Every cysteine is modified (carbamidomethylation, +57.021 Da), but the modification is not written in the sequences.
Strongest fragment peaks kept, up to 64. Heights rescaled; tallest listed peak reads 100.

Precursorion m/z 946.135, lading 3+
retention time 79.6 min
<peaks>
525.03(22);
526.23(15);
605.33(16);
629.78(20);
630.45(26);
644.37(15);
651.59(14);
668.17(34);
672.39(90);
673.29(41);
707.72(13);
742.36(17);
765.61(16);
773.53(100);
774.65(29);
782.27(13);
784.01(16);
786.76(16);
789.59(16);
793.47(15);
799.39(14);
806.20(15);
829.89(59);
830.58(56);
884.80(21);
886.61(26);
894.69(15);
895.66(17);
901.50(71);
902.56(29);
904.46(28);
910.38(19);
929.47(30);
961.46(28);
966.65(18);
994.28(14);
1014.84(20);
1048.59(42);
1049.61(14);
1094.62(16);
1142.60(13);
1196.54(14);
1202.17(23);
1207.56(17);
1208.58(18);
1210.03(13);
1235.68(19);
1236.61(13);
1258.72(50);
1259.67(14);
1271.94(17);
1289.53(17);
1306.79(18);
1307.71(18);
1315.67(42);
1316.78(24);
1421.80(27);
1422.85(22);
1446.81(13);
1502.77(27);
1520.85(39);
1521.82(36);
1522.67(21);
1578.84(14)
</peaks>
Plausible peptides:
- VVATAYADLGMDVDVGPLFQTPEEAAR selected as M+1, 40%
Marked peaks: 672.39 (y6), 773.53 (y7), 901.50 (y8), 1048.59 (y9), 525.03 (y9 2+), 1258.72 (y11), 1315.67 (y12), 765.61 (y14 2+), 966.65 (y18 2+), 605.33 (b6), 904.46 (b9), 961.46 (b10), 1207.56 (b12), 1306.79 (b13), 1421.80 (b14), 1520.85 (b15), 789.59 (b16 2+), 894.69 (b18 2+), 886.61 (b9-H2O), 1502.77 (b15-H2O), 673.29 (y6 isotope), 774.65 (y7 isotope), 902.56 (y8 isotope), 1049.61 (y9 isotope), 1259.67 (y11 isotope), 1307.71 (b13 isotope), 1316.78 (y12 isotope), 1422.85 (b14 isotope), 1521.82 (b15 isotope)

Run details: The sample derives from Cutibacterium granulosum DSM 20700. Proteolysis: trypsin. The instrument was Orbitrap Fusion Lumos, and the fragmentation method was CID. Expect fragment mass errors of up to 0.5 m/z.